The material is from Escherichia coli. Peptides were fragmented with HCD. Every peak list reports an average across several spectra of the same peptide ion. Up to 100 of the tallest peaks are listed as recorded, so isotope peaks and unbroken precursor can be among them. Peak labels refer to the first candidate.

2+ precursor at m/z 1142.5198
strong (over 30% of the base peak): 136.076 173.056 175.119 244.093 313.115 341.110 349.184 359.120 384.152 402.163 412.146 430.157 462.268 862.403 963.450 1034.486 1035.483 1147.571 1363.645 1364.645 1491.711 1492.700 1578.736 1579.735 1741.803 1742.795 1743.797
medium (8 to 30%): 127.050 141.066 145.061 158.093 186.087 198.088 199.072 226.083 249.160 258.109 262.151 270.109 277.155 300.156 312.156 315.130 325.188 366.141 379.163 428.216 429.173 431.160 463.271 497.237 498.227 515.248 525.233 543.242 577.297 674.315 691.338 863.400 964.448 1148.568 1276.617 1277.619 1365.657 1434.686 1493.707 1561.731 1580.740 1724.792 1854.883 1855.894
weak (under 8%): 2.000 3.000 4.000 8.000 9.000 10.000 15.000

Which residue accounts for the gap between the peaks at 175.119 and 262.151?
The distance between the peaks is 87.032, which fits the residue mass of serine (S), 87.032.

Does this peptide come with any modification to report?
Yes, this peptide carries deamidation on N1 and deamidation on N4.

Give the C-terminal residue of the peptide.
R, that is, arginine.

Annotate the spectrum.
175.12 [y1 +R], 262.15 [y2 +S], 349.18 [y3 +S], 462.27 [y4 +L], 577.30 [y5 +D], 691.34 [y6 +N], 862.40 [y8 +GN], 963.45 [y9 +T], 1034.49 [y10 +A], 1147.57 [y11 +I], 1276.62 [y12 +E], 1363.65 [y13 +S], 1434.69 [y14 +A], 1491.71 [y15 +G], 1578.74 [y16 +S], 1741.80 [y17 +Y], 1854.88 [y18 +I], 173.06 [b2 +N[Deamidated]G], 244.09 [b3 +A], 359.12 [b4 +N[Deamidated]], 430.16 [b5 +A], 543.24 [b6 +I], 158.09 [y1-NH3], 674.32 [y6-NH3], 226.08 [b3-H2O], 341.11 [b4-H2O], 412.15 [b5-H2O], 525.23 [b6-H2O], 145.06 [a2], 402.16 [a5], 515.25 [a6], 249.16 [IY-CO internal], 258.11 [AN[Deamidated]A internal], 277.16 [IY internal], 300.16 [N[Deamidated]AI internal], 315.13 [GAN[Deamidated]A internal], 379.16 [YSGA internal], 136.08 [Imm-Y], 431.16 [b5 13C], 463.27 [y4 13C], 863.40 [y8 13C], 964.45 [y9 13C], 1035.48 [y10 13C], 1148.57 [y11 13C], 1277.62 [y12 13C], 1364.65 [y13 13C], 1365.66 [y13 13C2], 1492.70 [y15 13C], 1493.71 [y15 13C2], 1579.74 [y16 13C], 1580.74 [y16 13C2], 1742.80 [y17 13C], 1743.80 [y17 13C2], 1855.89 [y18 13C]

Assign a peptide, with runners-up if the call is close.
N[Deamidated]GAN[Deamidated]AIYSGASEIATGNNDLSSR 99%

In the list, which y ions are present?
y1, y2, y3, y4, y5, y6, y8, y9, y10, y11, y12, y13, y14, y15, y16, y17 and y18.

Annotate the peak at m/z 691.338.
Ion: y6. m/z: 691.338. Corresponds to the last 6 residues (NDLSSR), charge 1+.